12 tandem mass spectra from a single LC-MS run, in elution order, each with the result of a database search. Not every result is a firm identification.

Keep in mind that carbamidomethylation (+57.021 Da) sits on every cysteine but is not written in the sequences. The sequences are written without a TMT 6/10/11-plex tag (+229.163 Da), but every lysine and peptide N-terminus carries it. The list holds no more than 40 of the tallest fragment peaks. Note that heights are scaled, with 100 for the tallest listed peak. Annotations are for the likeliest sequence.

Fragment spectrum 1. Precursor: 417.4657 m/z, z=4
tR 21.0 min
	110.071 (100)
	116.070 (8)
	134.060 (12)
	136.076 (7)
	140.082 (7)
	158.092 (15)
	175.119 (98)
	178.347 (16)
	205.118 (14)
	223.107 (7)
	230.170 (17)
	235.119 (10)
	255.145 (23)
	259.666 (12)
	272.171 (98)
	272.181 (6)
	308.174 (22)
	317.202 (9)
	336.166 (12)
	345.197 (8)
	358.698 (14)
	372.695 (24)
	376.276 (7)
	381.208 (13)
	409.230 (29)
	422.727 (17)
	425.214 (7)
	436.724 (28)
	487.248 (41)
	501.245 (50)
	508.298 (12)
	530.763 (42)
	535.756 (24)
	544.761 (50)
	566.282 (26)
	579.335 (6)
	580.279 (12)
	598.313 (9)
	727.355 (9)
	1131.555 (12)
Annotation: 175.12 [y1], 272.17 [y2], 409.23 [y3], 205.12 [y3²⁺], 508.30 [y4], 579.34 [y5], 345.20 [b1], 308.17 [b3²⁺], 372.70 [b4²⁺], 436.72 [b5²⁺], 501.25 [b6²⁺], 544.76 [b7²⁺], 580.28 [b8²⁺], 158.09 [y1-NH3], 255.15 [y2-NH3], 598.31 [b3-NH3], 727.36 [b4-NH3], 535.76 [b7-H2O²⁺], 317.20 [a1], 235.12 [int HP], 110.07 [imm. H], 230.17 [cleaved tag]
Top hit: N[+0.9840]RNEQESAVHPR
Confidence: fairly high
Other candidates: NRN[+0.9840]EQESAVHPR [very low]
Positional isomers that this scan does not fully resolve.
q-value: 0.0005 | From protein: Drebrin-like protein (DBNL, Q9UJU6) | Taxon: Homo sapiens | Neutral mass: 1665.834 Da

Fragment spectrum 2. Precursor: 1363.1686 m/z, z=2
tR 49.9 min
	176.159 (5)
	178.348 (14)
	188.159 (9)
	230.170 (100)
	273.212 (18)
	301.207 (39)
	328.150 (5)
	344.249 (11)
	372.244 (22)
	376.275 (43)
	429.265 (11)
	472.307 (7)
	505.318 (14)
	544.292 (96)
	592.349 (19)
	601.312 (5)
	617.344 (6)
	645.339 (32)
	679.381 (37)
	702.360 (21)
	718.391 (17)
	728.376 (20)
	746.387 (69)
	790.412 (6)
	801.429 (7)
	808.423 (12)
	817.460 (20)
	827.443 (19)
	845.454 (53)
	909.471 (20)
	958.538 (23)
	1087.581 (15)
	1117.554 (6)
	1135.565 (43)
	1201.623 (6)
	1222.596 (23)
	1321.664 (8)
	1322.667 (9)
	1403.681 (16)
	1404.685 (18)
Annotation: 376.28 [y1], 505.32 [y2], 592.35 [y3], 679.38 [y4], 808.42 [y5], 909.47 [y6], 1135.57 [y8], 1222.60 [y9], 1321.66 [y10], 301.21 [b1], 372.24 [b2], 429.27 [b3], 544.29 [b4], 645.34 [b5], 746.39 [b6], 845.45 [b7], 958.54 [b8], 1087.58 [b9], 1201.62 [b10], 1403.68 [b12], 790.41 [y5-H2O], 1117.55 [y8-H2O], 728.38 [b6-H2O], 827.44 [b7-H2O], 273.21 [a1], 344.25 [a2], 617.34 [a5], 718.39 [a6], 817.46 [a7], 328.15 [int PET], 230.17 [cleaved tag], 1322.67 [y10+i], 1404.69 [b12+i]
Top hit: AAGDTTVIENSDVSPETESSEK isolated at M+1
Confidence: fairly high
From protein: Kinectin (KTN1, Q86UP2) | Taxon: Homo sapiens | Neutral mass: 2724.323 Da (M+1 peak)

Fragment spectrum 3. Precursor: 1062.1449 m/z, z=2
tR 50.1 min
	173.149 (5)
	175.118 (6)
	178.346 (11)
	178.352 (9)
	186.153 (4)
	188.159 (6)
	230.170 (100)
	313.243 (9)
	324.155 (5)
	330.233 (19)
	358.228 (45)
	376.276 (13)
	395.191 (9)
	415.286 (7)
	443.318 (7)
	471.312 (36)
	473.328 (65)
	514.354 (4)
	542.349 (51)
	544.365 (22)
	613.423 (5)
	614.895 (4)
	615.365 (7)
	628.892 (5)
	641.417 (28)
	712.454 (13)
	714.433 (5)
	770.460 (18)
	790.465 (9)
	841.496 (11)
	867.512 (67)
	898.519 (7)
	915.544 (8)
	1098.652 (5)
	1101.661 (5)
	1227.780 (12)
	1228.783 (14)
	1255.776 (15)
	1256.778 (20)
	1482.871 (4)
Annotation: 376.28 [y1], 473.33 [y2], 544.37 [y3], 770.46 [y5], 867.51 [y6], 358.23 [b1], 471.31 [b2], 542.35 [b3], 641.42 [b4], 712.45 [b5], 841.50 [b6], 898.52 [b7], 1255.78 [b8], 330.23 [a1], 443.32 [a2], 514.35 [a3], 613.42 [a4], 1227.78 [a8], 324.16 [int PPE], 395.19 [int PPEA], 415.29 [int GK], 615.37 [int AEGK], 230.17 [cleaved tag], 1228.78 [a8+i], 1256.78 [b8+i]
Top hit: QLAVAEGKPPEAPK isolated at M+1
Confidence: high
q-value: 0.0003 | From protein: Methionine--tRNA ligase, cytoplasmic (MARS1, P56192) | Taxon: Homo sapiens | Neutral mass: 2122.275 Da (M+1 peak)

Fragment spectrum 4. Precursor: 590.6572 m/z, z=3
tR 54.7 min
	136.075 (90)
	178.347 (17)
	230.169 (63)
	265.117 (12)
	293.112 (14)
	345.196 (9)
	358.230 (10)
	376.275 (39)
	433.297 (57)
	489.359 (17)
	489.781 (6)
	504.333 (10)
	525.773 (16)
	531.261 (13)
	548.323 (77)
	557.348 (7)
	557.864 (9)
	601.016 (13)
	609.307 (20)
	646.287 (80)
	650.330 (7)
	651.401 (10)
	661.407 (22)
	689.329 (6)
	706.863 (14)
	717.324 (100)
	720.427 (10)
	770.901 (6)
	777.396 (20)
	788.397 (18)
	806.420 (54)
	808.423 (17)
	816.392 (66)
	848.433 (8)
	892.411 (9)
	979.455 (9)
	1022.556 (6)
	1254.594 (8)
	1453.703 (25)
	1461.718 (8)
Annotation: 376.28 [y1], 720.43 [y4], 650.33 [y11²⁺], 358.23 [b1], 230.17 [cleaved tag]
Top hit: QLAAGGVSDCLAK + a sodium ion in place of a proton (+21.982 Da) (site open)
Confidence: low
Neutral mass: 1768.950 Da

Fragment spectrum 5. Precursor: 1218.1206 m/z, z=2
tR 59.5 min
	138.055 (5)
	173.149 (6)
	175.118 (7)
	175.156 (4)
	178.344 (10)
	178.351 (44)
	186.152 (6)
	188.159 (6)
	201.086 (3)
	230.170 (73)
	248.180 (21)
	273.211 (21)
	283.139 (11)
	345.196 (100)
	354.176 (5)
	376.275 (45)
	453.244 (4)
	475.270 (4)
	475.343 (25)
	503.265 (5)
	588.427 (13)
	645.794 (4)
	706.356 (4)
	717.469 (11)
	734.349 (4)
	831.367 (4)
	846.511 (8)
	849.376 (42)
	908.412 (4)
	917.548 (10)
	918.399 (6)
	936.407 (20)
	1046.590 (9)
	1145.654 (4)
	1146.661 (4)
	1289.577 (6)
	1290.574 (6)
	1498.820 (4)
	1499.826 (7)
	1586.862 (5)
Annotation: 376.28 [y1], 475.34 [y2], 588.43 [y3], 717.47 [y4], 846.51 [y5], 917.55 [y6], 1046.59 [y7], 1145.65 [y8], 1498.82 [y12], 345.20 [b1], 503.27 [b3], 734.35 [b6], 849.38 [b7], 936.41 [b8], 1289.58 [b12], 831.37 [b7-H2O], 918.40 [b8-H2O], 475.27 [a3], 706.36 [a6], 908.41 [a8], 201.09 [int EA], 283.14 [int PGQ], 354.18 [int PGQA], 453.24 [int PGQAV], 230.17 [cleaved tag], 1146.66 [y8+i], 1290.57 [b12+i], 1499.83 [y12+i]
Top hit: N[+0.9840]GTSGSDSPGQAVEAEEIVK isolated at M+1
Confidence: fairly high
Neutral mass: 2434.227 Da (M+1 peak)

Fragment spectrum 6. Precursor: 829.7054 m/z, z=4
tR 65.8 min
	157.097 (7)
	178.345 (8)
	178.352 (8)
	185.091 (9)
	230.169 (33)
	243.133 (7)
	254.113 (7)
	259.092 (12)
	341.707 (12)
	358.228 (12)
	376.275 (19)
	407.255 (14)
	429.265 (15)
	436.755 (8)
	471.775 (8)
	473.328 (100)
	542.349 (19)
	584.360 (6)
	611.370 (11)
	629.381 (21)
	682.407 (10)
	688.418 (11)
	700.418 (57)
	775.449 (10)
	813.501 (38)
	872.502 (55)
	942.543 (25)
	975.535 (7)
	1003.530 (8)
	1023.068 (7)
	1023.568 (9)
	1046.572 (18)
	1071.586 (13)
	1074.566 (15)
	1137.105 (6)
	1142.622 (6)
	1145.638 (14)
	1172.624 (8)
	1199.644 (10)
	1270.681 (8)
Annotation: 376.28 [y1], 473.33 [y2], 688.42 [y4], 775.45 [y5], 872.50 [y6], 436.76 [y6²⁺], 1023.07 [y19²⁺], 358.23 [b1], 429.27 [b2], 542.35 [b3], 629.38 [b4], 700.42 [b5], 813.50 [b6], 942.54 [b7], 1071.59 [b8], 1142.62 [b9], 1199.64 [b10], 1270.68 [b11], 1137.11 [b22²⁺], 1172.62 [b23²⁺], 584.36 [y3-NH3], 611.37 [b4-H2O], 682.41 [b5-H2O], 157.10 [int PS-CO], 185.09 [int PS], 243.13 [int LE], 259.09 [int EE], 230.17 [cleaved tag], 1023.57 [y19²⁺+i]
Top hit: QALSALEEAGAPAPGRPSPATAAVPSSQPK isolated at M+1
Confidence: high
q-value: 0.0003 | From protein: MICAL-like protein 2 (MICALL2, Q8IY33) | Taxon: Homo sapiens | Neutral mass: 3314.792 Da (M+1 peak)

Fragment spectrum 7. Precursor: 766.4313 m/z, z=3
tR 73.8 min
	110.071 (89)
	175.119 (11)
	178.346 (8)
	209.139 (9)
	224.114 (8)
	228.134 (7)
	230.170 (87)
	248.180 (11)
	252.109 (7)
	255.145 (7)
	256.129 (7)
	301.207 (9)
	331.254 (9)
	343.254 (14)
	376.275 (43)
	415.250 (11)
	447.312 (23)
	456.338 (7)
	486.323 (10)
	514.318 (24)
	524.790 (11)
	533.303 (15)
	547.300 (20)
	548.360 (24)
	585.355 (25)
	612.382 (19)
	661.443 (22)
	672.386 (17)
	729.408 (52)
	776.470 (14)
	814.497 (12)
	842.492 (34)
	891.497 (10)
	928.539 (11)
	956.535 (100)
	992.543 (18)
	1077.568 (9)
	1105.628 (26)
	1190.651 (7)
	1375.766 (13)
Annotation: 376.28 [y1], 447.31 [y2], 548.36 [y3], 661.44 [y4], 776.47 [y5], 891.50 [y6], 992.54 [y7], 1105.63 [y8], 301.21 [b1], 415.25 [b3], 514.32 [b4], 585.36 [b5], 672.39 [b6], 729.41 [b7], 842.49 [b8], 956.54 [b9], 547.30 [b10²⁺], 486.32 [a4], 814.50 [a8], 928.54 [a9], 224.11 [int NH-CO], 228.13 [int LN], 252.11 [int NH], 110.07 [imm. H], 230.17 [cleaved tag]
Top hit: AGGVASGLNHVLTN[+0.9840]DLTAK
Confidence: high
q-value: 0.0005 | Neutral mass: 2296.272 Da

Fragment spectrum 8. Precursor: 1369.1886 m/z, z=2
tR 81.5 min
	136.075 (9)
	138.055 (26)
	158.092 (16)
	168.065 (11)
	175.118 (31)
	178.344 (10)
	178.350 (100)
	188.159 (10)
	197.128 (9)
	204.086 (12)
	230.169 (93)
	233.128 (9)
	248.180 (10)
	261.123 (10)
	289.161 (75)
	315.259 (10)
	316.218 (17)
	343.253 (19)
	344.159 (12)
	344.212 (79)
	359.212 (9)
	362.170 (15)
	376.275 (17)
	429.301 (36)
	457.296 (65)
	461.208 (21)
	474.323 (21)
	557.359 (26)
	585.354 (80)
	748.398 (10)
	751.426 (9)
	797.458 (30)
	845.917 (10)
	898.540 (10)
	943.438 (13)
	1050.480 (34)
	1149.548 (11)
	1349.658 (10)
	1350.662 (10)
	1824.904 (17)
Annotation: 175.12 [y1], 289.16 [y3], 461.21 [y5], 1050.48 [y10], 1149.55 [y11], 1349.66 [y13], 344.21 [b1], 457.30 [b2], 585.35 [b3], 158.09 [y1-NH3], 316.22 [a1], 429.30 [a2], 557.36 [a3], 197.13 [int VP], 233.13 [int PY-CO], 261.12 [int PY], 344.16 [int TPY-H2O], 362.17 [int TPY], 136.08 [imm. Y], 230.17 [cleaved tag], 1350.66 [y13+i]
Top hit: NLQP[+15.9949]DTPYTITVVPVYTEGDGGR
Confidence: very low
Other candidates: NLQPDTP[+15.9949]YTITVVPVYTEGDGGR [very low]
Positional isomers that this scan does not fully resolve.
Neutral mass: 2736.363 Da

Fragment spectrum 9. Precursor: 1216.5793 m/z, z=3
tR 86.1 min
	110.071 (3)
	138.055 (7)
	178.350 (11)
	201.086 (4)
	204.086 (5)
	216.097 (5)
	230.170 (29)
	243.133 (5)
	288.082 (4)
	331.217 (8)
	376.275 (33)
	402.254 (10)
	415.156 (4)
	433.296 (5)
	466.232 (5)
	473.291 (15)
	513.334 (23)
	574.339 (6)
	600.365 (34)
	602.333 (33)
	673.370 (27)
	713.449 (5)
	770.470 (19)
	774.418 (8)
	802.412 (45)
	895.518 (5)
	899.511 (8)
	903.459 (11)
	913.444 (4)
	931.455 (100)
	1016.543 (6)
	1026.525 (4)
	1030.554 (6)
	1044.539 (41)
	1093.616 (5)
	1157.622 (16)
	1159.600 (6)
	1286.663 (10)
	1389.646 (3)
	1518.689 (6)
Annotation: 376.28 [y1], 513.33 [y2], 600.37 [y3], 713.45 [y4], 770.47 [y5], 899.51 [y6], 1030.55 [y7], 1159.60 [y8], 1389.65 [y10], 1518.69 [y11], 331.22 [b1], 402.25 [b2], 473.29 [b3], 602.33 [b4], 673.37 [b5], 802.41 [b6], 931.46 [b7], 1044.54 [b8], 1157.62 [b9], 1286.66 [b10], 913.44 [b7-H2O], 1026.53 [b8-H2O], 574.34 [a4], 774.42 [a6], 903.46 [a7], 1016.54 [a8], 201.09 [int AE], 216.10 [int NT], 243.13 [int EI], 288.08 [int GDD], 110.07 [imm. H], 230.17 [cleaved tag]
Top hit: TAAEAEEILENTNGDDLIEDDEMEGISHK isolated at M+1
Confidence: medium
Other candidates: TAAEAEEILENTN[+0.9840]GDDLIEDDEMEGISHK [very low]
The extra dalton could be deamidation or an isotope peak.
From protein: HEAT repeat-containing protein 3 (HEATR3, Q7Z4Q2) | Taxon: Homo sapiens | Neutral mass: 3646.716 Da (M+1 peak)

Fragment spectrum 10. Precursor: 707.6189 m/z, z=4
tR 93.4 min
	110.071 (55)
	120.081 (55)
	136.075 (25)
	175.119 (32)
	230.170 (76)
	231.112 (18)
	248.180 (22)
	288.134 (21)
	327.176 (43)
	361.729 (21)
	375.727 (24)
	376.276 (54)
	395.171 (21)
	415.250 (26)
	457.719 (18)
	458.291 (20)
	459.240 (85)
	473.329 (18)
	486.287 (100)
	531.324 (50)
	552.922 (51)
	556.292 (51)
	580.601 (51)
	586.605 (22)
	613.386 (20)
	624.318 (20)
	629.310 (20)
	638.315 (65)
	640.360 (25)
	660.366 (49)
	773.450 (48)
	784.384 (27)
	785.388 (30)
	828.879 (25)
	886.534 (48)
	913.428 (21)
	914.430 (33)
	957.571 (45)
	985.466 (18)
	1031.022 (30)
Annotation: 175.12 [y1], 531.32 [y5], 660.37 [y6], 773.45 [y7], 886.53 [y8], 957.57 [y9], 415.25 [b2], 486.29 [b3], 640.36 [b5], 828.88 [b16²⁺], 458.29 [a3], 110.07 [imm. H], 230.17 [cleaved tag]
Top hit: QGAPGQGGGGGLSHEDTLALLEGLVSR with a sodium ion in place of a proton (+21.982 Da) (unlocalised)
Confidence: low
Neutral mass: 2826.446 Da

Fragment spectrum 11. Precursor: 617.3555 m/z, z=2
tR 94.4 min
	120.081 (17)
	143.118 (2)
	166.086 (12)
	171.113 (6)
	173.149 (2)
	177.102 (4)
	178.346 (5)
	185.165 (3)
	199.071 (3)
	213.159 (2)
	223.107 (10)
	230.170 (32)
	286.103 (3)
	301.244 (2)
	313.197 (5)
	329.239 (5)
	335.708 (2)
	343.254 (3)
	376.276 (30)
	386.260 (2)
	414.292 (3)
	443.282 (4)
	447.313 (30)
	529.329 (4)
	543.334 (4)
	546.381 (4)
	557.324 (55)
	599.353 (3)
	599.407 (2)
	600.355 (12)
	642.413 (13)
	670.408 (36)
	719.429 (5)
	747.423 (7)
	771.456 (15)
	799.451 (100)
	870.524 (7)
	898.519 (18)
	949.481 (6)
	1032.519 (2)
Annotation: 166.09 [y1], 223.11 [y2], 329.24 [b1], 386.26 [b2], 443.28 [b3], 557.32 [b4], 670.41 [b5], 799.45 [b6], 898.52 [b7], 301.24 [a1], 529.33 [a4], 642.41 [a5], 771.46 [a6], 870.52 [a7], 143.12 [int LG-CO], 171.11 [int LG], 185.17 [int VL-CO], 213.16 [int VL], 120.08 [imm. F], 230.17 [cleaved tag]
Top hit: VGGNIEVLGF
Confidence: high
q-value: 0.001 | Neutral mass: 1232.696 Da | Cleavage: one end was not made by the enzyme

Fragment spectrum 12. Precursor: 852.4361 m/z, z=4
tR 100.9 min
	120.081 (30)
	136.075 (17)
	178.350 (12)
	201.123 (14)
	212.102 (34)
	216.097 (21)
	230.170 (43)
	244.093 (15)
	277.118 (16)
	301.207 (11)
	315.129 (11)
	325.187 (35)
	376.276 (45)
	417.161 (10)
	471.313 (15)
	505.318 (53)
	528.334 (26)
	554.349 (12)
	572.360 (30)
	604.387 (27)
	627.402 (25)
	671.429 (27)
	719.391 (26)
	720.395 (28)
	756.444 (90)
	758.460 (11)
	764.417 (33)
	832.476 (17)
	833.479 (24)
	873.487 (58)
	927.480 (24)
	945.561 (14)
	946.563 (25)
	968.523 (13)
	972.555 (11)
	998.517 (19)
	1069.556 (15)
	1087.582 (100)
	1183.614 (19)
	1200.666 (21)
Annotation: 376.28 [y1], 505.32 [y2], 604.39 [y3], 764.42 [y4], 927.48 [y5], 998.52 [y6], 1069.56 [y7], 301.21 [b1], 471.31 [b3], 572.36 [b4], 671.43 [b5], 758.46 [b6], 873.49 [b7], 972.56 [b8], 1087.58 [b9], 1200.67 [b10], 554.35 [b4-H2O], 201.12 [int TV], 216.10 [int SQ], 244.09 [int NE], 277.12 [int FE], 315.13 [int NEA], 417.16 [int SDVD], 120.08 [imm. F], 136.08 [imm. Y], 230.17 [cleaved tag]
Top hit: AGLTVSDVDIFEINEAFASQAAYCVEK isolated at M+1
Confidence: fairly high
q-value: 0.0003 | From protein: 3-ketoacyl-CoA thiolase, peroxisomal (ACAA1, P09110) | Taxon: Homo sapiens | Neutral mass: 3405.715 Da (M+1 peak)

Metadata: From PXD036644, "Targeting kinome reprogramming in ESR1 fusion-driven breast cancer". The study's record names Homo sapiens and Mus musculus. Cryo-pulverized tumors lysed in 8M urea, LysC/trypsin digested, TMT11 labelled, high-pH RP fractionated (96 to 25 fractions); Fe-NTA phosphopeptide enrichment; Easy-nLC 1200 with Orbitrap Fusion Lumos, HCD. Conditions of this sample: material: patient-derived xenograft tumor; clinical group: ER-positive breast cancer; fraction: 04. Digestion of the proteins employed trypsin. Fragmentation method: HCD.